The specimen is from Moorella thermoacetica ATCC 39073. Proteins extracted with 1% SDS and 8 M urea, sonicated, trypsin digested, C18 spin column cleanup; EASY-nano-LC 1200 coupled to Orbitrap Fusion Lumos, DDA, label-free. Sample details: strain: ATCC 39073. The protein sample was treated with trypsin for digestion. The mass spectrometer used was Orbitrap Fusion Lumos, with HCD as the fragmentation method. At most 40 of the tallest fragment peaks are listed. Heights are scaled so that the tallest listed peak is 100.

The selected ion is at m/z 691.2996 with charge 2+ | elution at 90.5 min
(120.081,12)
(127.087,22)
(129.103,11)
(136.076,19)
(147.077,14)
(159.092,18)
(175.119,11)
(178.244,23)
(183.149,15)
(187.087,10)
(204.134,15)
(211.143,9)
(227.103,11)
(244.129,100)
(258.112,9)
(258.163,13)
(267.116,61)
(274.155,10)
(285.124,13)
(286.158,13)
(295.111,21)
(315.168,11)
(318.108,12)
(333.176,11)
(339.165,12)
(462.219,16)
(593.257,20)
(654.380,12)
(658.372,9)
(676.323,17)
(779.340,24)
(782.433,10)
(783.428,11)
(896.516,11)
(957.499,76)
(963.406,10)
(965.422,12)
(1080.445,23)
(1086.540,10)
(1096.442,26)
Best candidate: VW[+15.9949]DWWMEEGK, 0.55; alternatively VWDW[+15.9949]WMEEGK, 0.40
The fragments leave the site open.
Fragment annotation under the best match:
204.134	y2
333.176	y3
462.219	y4
593.257	y5
779.340	y6
965.422	y7
1080.445	y8
129.103	y1-H2O
315.168	y3-H2O
274.155	a2
159.092	imm(W)